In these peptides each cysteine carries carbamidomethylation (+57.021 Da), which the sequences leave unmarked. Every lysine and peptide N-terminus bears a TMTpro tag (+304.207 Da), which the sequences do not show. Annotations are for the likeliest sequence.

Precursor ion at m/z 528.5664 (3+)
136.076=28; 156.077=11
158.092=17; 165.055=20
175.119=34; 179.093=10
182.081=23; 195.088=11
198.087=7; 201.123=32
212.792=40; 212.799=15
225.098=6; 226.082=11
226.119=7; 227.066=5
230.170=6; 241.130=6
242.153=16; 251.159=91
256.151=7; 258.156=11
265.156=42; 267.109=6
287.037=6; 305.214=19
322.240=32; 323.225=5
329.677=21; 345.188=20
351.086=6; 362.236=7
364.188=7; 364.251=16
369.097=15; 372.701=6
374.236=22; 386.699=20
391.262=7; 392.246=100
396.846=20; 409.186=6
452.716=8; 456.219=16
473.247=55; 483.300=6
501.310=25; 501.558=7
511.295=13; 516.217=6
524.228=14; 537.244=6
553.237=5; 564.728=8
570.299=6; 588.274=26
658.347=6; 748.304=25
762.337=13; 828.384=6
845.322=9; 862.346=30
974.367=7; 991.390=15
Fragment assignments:
175.12	y_1 +R
409.19	y_3 +SM(ox)
537.24	y_4 +Q
392.25	b_1 +S
265.16	b_2++ +H
658.35	b_3 +E
329.68	b_3++
386.70	b_4++ +N
524.23	b_6++ +CD
158.09	y_1-NH3
258.16	y_2-CH4SO
345.19	y_3-CH4SO
473.25	y_4-CH4SO
588.27	y_5-CH4SO
748.30	y_6-CH4SO
862.35	y_7-CH4SO
991.39	y_8-CH4SO
511.30	b_2-H2O
256.15	b_2-H2O++
364.25	a_1
501.31	a_2
305.21	intact tag
Call: SHENCDQSM(ox)R 0.99
Modified residues: oxidation on M9 | Molecular formula: C54[13C]7H99N19[15N]2O24S2 | Theoretical neutral mass: 1582.6789 Da | Matched intensity: 48% | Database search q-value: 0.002 | Protein match: Serine/threonine-protein kinase 3 (Stk3, O54748) | Organism: Rattus norvegicus | Precursor neutral mass: 1582.677 Da

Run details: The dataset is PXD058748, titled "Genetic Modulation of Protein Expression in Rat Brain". The sample derives from Rattus norvegicus. Experimental condition: material: whole brain. The protease used was trypsin. The mass spectrometer used was Orbitrap Fusion, with HCD as the fragmentation method.